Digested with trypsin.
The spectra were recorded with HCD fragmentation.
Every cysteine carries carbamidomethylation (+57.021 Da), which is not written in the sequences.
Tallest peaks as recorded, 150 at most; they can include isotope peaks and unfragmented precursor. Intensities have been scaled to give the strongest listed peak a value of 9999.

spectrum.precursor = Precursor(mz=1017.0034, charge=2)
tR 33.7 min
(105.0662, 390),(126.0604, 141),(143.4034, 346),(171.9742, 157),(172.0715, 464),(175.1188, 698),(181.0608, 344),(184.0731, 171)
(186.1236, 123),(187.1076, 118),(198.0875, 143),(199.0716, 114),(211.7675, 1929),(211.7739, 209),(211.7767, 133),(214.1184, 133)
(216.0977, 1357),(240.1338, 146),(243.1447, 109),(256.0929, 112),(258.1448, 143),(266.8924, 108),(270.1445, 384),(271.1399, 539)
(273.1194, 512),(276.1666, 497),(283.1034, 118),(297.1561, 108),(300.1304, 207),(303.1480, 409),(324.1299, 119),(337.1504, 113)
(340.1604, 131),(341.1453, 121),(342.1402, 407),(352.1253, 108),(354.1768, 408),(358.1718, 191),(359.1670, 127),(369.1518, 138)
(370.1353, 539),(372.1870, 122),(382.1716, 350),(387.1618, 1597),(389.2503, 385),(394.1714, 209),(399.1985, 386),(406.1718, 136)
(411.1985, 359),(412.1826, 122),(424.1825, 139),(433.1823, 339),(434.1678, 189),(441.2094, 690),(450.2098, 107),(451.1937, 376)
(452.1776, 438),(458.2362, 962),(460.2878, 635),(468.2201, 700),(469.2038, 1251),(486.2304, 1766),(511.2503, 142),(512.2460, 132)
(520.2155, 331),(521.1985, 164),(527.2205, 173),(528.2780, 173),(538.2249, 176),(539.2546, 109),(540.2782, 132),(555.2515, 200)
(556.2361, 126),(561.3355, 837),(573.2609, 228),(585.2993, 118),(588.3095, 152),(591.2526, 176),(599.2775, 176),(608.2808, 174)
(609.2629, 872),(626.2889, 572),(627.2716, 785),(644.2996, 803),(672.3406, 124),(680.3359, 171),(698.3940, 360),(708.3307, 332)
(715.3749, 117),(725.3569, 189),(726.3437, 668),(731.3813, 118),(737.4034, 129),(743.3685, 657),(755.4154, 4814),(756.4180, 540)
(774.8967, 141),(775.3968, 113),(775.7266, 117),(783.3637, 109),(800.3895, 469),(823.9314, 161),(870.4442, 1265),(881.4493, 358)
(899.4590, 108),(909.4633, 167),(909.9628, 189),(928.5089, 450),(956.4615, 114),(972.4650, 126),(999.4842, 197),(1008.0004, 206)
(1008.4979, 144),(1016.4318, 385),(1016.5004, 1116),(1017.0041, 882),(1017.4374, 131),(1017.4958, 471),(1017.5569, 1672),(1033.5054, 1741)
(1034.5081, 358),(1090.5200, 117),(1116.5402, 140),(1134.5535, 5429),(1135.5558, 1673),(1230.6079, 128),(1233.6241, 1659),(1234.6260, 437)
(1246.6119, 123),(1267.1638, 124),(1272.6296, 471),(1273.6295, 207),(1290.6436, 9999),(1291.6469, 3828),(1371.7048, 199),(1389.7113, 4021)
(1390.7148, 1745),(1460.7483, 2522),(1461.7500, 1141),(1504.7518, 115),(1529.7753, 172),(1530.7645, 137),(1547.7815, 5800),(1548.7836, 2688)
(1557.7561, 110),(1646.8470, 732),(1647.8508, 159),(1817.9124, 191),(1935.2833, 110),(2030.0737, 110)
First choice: SQGNVSAVGVTYDGHTALTR
Posterior probability: 0.99
Close rivals: none
Modified residues: none
Calculated monoisotopic mass: 2031.9974 Da
Matched intensity: 79%
Bond coverage: 18 of 19
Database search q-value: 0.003
Observed mass: 2031.992 Da
Cleavage: one end was not made by the enzyme
Order not shown by the fragments: S1-Q2
Identified fragments:
| m/z | ion |
|---|---|
| 172.0715 | int(GN) |
| 175.1188 | y1 |
| 186.1236 | int(NV-CO) |
| 187.1076 | int(VS) |
| 198.0875 | b2-H2O |
| 199.0716 | b2-NH3 |
| 214.1184 | int(NV) |
| 216.0977 | b2 |
| 240.1338 | int(VSA-H2O) |
| 256.0929 | b3-NH3 |
| 258.1448 | int(VSA) |
| 271.1399 | int(GNV) |
| 273.1194 | b3 |
| 276.1666 | y2 |
| 300.1304 | int(QGN) |
| 358.1718 | int(GNVS) |
| 359.1670 | a4 |
| 369.1518 | b4-H2O |
| 370.1353 | b4-NH3 |
| 372.1870 | int(NVSA) |
| 387.1618 | b4 |
| 389.2503 | y3 |
| 399.1985 | int(QGNV) |
| 458.2362 | a5 |
| 460.2878 | y4 |
| 468.2201 | b5-H2O |
| 469.2038 | b5-NH3 |
| 486.2304 | b5 |
| 555.2515 | b6-H2O |
| 556.2361 | b6-NH3 |
| 561.3355 | y5 |
| 573.2609 | b6 |
| 626.2889 | b7-H2O |
| 627.2716 | b7-NH3 |
| 644.2996 | b7 |
| 698.3940 | y6 |
| 715.3749 | a8 |
| 725.3569 | b8-H2O |
| 726.3437 | b8-NH3 |
| 737.4034 | y7-H2O |
| 743.3685 | b8 |
| 755.4154 | y7 |
| 756.4180 | y7 isotope |
| 783.3637 | b9-NH3 |
| 800.3895 | b9 |
| 823.9314 | y16 2+ |
| 870.4442 | y8 |
| 881.4493 | b10-H2O |
| 899.4590 | b10 |
| 909.4633 | y18 2+ |
| 909.9628 | y18 2+ isotope |
| 1008.0004 | prec-H2O 2+ |
| 1008.4979 | prec-H2O 2+ isotope |
| 1017.0041 | prec 2+ |
| 1033.5054 | y9 |
| 1034.5081 | y9 isotope |
| 1116.5402 | y10-H2O |
| 1134.5535 | y10 |
| 1135.5558 | y10 isotope |
| 1233.6241 | y11 |
| 1234.6260 | y11 isotope |
| 1272.6296 | y12-H2O |
| 1273.6295 | y12-H2O isotope |
| 1290.6436 | y12 |
| 1291.6469 | y12 isotope |
| 1371.7048 | y13-H2O |
| 1389.7113 | y13 |
| 1390.7148 | y13 isotope |
| 1460.7483 | y14 |
| 1461.7500 | y14 isotope |
| 1529.7753 | y15-H2O |
| 1547.7815 | y15 |
| 1548.7836 | y15 isotope |
| 1646.8470 | y16 |
| 1647.8508 | y16 isotope |
| 1817.9124 | y18 |